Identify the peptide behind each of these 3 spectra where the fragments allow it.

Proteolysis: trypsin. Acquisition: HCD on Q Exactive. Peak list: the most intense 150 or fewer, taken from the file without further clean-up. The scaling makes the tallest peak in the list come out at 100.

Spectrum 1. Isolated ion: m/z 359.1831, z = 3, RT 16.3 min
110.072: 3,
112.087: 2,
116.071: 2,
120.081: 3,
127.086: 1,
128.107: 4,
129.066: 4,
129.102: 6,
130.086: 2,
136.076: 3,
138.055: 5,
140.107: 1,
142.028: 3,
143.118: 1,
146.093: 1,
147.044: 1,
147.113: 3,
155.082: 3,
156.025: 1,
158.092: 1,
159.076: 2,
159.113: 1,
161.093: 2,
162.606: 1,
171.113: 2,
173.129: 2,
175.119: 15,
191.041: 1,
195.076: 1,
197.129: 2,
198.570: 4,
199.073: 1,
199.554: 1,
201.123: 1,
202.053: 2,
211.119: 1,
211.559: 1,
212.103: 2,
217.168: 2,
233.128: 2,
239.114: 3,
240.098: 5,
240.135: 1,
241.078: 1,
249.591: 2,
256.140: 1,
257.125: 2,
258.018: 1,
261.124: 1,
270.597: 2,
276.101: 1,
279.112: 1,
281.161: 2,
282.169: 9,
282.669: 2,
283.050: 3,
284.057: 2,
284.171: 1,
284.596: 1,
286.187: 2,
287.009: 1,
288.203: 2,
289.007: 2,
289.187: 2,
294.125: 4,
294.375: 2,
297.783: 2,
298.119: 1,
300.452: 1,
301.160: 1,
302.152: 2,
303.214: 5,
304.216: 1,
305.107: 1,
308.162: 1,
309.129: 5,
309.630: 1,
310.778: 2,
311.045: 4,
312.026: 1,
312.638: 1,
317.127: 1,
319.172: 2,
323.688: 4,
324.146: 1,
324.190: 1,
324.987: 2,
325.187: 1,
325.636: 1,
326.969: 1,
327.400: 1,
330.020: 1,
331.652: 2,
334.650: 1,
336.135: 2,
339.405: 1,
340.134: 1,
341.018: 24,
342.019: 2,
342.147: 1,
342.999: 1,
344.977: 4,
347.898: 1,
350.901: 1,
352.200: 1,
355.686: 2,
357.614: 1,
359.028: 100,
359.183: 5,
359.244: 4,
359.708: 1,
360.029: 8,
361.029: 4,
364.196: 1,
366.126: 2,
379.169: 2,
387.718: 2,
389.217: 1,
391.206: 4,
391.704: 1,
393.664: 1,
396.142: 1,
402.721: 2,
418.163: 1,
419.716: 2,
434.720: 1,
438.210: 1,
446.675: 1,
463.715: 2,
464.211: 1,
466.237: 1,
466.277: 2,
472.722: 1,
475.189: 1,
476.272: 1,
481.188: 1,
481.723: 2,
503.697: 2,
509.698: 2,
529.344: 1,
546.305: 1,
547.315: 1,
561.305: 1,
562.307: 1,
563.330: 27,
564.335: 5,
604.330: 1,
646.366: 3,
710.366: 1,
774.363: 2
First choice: LSTGNHFGSR (prob. 0.90)
Fragment ions:
ion	m/z
imm(H)	110.072
imm(R-17)	112.087
imm(F)	120.081
y1-17	158.092
a2	173.129
y1	175.119
b2	201.123
y3-18	301.160
y5(2+)	302.152
y3	319.172
prec(3+)	359.183
y7-17(2+)	379.169
y8(2+)	438.210
y4	466.237
y9-18(2+)	472.722
y9(2+)	481.723
y7	774.363

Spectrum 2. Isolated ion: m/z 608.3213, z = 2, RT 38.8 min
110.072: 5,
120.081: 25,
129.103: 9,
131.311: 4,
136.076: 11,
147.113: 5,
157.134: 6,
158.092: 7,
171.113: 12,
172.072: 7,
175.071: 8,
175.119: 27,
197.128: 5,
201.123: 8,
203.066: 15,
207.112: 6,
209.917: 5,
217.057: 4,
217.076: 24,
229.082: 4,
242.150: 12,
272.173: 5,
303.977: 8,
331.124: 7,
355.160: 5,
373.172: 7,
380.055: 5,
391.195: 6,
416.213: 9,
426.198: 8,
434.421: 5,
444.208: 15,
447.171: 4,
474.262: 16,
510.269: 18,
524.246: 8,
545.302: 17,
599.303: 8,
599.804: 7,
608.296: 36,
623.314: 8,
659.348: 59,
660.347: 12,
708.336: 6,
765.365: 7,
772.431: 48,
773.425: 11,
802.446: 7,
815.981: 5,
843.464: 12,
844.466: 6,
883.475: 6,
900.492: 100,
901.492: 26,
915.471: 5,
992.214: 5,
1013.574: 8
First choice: SDIGAINAGLER (prob. 0.99)
Fragment ions:
ion	m/z
y1-17	158.092
IG internal	171.113
a2	175.071
y1	175.119
b2	203.066
IGA internal	242.150
b4-18	355.160
b4	373.172
a5	416.213
b5-18	426.198
b5	444.208
y4	474.262
y5	545.302
y6	659.348
y6+i	660.347
y7	772.431
y8	843.464
y8+i	844.466
y9-17	883.475
y9	900.492
y9+i	901.492
y10	1013.574

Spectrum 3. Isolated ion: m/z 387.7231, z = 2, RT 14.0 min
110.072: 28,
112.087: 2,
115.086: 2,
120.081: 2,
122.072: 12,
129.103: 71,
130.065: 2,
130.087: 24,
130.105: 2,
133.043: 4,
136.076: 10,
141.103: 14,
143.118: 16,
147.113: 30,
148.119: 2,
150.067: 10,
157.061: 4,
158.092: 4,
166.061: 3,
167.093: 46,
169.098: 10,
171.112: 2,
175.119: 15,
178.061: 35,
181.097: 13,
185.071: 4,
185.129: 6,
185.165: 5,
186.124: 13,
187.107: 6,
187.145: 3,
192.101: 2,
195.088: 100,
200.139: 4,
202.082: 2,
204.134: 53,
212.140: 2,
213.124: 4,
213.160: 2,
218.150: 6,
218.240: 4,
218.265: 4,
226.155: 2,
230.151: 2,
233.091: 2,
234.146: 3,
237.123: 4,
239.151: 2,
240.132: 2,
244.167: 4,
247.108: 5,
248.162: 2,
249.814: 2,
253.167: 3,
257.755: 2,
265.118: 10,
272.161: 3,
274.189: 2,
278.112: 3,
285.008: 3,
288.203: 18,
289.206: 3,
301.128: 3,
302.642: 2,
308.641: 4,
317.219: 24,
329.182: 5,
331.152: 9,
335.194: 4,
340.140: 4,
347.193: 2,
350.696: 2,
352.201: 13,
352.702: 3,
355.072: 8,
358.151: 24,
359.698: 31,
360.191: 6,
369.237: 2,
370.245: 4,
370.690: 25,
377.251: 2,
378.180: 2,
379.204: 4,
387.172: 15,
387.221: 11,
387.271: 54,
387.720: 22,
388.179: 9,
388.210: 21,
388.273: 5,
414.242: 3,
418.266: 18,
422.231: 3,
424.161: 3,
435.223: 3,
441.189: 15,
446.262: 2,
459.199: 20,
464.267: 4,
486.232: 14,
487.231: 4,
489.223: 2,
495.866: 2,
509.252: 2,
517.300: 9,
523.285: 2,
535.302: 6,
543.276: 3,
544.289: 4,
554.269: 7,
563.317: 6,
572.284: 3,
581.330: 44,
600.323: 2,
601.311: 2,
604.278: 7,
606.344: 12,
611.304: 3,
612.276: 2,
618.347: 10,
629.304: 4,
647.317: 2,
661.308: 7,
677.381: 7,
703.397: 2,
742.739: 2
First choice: PAASITSK (prob. 0.35) or APAISSTK (prob. 0.25) or none of these (prob. 0.40)
Different peptides fit this precursor.
Fragment ions for the first candidate:
ion	m/z
y1-18	129.103
y1-17	130.087
y1-18+i	130.105
a2	141.103
y1	147.113
b2	169.098
a3	212.140
y2	234.146
b3	240.132
y3	335.194
prec-17(2+)	379.204
prec(2+)	387.720
y5-18	517.300
b6-18	523.285
y5	535.302
y6	606.344
y7	677.381
Looks chimeric with: GHYTIGK [z=2] - b2 195.088, y2 204.134, y3 317.219, b3 358.151, y4 418.266, b4 459.199, b5 572.284, y5 581.330, b6 629.304